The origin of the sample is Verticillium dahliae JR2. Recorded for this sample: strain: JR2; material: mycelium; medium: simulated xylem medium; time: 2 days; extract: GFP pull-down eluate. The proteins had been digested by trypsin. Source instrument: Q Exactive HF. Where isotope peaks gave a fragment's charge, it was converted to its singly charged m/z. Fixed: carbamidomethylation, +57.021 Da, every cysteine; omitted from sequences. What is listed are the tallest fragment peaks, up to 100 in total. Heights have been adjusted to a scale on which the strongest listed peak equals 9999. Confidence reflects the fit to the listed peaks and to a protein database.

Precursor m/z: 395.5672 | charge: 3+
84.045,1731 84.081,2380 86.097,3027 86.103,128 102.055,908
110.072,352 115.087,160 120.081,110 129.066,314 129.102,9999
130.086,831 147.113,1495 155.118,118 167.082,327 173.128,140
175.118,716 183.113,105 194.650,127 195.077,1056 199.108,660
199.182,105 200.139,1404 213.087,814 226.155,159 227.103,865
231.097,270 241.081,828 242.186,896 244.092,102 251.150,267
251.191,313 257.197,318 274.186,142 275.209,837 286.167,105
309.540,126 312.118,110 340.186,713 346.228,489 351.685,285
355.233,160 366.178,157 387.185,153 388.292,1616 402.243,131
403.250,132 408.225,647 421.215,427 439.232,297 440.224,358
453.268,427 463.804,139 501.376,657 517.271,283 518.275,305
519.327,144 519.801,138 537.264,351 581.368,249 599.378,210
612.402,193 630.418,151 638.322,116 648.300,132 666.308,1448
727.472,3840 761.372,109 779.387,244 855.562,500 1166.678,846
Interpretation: EEAKPEILKK (99%)
Molecular formula: C53H93N13O17; Theoretical neutral mass: 1183.6812 Da; Intensity explained: 71%; Bonds covered: 8 of 9; Protein: 2-methylcitrate dehydratase (BJF96_g2547, A0A444RX95); Protein positions: 506-515; Organism: Verticillium dahliae; Precursor neutral mass: 1183.680 Da; Residues the ladder does not order: none
Fragment ions:
| m/z | ion |
|---|---|
| 129.102 | y(1)-18 |
| 727.472 | y(6) |
| 86.097 | imm L/I |
| 84.081 | imm K-17 |
| 84.045 | imm E-18 |
| 388.292 | y(3) |
| 147.113 | y(1) |
| 666.308 | b(6)-18 |
| 102.055 | a(1) |
| 275.209 | y(2) |
| 130.086 | y(1)-17 |
| 241.081 | b(2)-18 |
| 340.186 | int PEI |
| 501.376 | y(4) |
| 855.562 | y(7) |
| 453.268 | int PEIL |
| 537.264 | b(5)-18 |
| 257.197 | y(2)-18 |
| 251.191 | y(4)^2 |
| 231.097 | a(2) |
| 581.368 | int PEILK |
| 779.387 | b(7)-18 |
| 612.402 | y(5)-18 |
| 355.233 | y(6)-18^2 |
| 630.418 | y(5) |
| 463.804 | y(8)^2 |
| 519.801 | b(9)^2 |
| 194.650 | y(3)^2 |
| 309.540 | y(8)^3 |
| 312.118 | b(3)-18 |